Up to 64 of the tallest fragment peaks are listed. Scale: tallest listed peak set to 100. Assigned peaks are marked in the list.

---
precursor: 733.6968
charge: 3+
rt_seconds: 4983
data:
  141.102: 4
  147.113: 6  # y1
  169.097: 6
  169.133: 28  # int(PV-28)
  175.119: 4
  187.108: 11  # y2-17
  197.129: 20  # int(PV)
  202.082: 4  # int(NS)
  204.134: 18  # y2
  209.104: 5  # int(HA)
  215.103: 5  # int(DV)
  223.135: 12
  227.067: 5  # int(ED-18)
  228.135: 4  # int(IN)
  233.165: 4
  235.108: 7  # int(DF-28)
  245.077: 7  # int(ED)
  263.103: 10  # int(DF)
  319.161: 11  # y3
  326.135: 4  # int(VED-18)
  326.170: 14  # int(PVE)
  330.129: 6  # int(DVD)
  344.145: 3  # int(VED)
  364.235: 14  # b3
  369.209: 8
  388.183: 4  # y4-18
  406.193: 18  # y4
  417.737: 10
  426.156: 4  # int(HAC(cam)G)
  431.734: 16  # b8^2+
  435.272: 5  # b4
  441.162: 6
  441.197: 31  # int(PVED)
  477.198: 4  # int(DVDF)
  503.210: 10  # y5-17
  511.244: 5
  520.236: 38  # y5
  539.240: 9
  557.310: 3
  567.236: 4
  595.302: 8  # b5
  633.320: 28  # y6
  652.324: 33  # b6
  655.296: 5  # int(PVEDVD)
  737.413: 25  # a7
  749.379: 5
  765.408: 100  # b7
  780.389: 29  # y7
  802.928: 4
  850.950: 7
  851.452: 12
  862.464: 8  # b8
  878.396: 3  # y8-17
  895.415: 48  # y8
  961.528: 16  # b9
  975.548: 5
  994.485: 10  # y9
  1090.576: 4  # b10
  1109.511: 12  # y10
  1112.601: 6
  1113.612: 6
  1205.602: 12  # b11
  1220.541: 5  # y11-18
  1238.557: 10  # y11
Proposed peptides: {"LLHAC(cam)GLPVEDVDFINSDGK": "very strong"}
PTMs: carbamidomethylation on C5
Calculated mass: 2198.0678 Da
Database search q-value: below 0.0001
Source protein: Aldehyde dehydrogenase (KK1_001718, A0A151SKZ4)
Organism: Cajanus cajan
Residues the ladder does not order: L1-H3

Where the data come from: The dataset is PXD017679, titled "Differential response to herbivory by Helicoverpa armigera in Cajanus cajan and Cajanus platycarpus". Organism(s): Cajanus cajan. Sample details: material: leaf. Proteins were cut into peptides with trypsin. Mass spectrometer used: Q Exactive HF.